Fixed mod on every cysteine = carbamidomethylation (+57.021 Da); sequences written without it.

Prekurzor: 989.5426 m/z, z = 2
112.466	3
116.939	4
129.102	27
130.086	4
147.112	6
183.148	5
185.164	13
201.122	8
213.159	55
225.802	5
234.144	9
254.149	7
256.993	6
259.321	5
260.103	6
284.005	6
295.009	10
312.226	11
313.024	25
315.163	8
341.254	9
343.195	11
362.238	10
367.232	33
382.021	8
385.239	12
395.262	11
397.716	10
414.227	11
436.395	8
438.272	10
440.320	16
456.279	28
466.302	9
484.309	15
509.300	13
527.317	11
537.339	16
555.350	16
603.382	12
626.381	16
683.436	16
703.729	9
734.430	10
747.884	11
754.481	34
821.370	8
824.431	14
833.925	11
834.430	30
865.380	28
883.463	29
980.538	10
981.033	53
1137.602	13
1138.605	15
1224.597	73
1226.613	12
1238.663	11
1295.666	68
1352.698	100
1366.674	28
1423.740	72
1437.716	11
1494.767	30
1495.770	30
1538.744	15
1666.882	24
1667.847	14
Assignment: VLVTAAAGGTGQFAMQLSKK
Confidence: 0.99
Alternatives: none found
Modifications: none
Formula: C87H148N24O26S
Calculated mass: 1977.0717 Da
Mass error: -0.5 ppm
Matched intensity: 58%
Source protein: Prostaglandin reductase 3 (PTGR3, Q8N4Q0)
Protein's organism: Homo sapiens
Observed mass: 1977.071 Da
Order not shown by the fragments: V1-L2, T4-A5, G11-A14, Q16-L17, S18-K19
Labelled peaks:
  129.102 y1-H2O
  130.086 y1-NH3
  147.112 y1
  185.164 a2
  201.122 int. VT
  213.159 b2
  260.103 int. MQ
  312.226 b3
  315.163 int. TAAA
  343.195 int. VTAA
  362.238 y3
  395.262 b4-H2O
  466.302 b5-H2O
  484.309 b5
  537.339 b6-H2O
  555.350 b6
  603.382 y5
  626.381 b7
  734.430 y6
  747.884 y15 2+
  833.925 y17 2+
  883.463 y18 2+
  980.538 p-H2O 2+
  981.033 p-NH3 2+
  1137.602 y10
  1138.605 y10 isotope
  1238.663 y11
  1295.666 y12
  1352.698 y13
  1423.740 y14
  1494.767 y15
  1495.770 y15 isotope
  1666.882 y17

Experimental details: The material is from Homo sapiens. The enzyme used for digestion was trypsin. The technique used to fragment the peptides was HCD.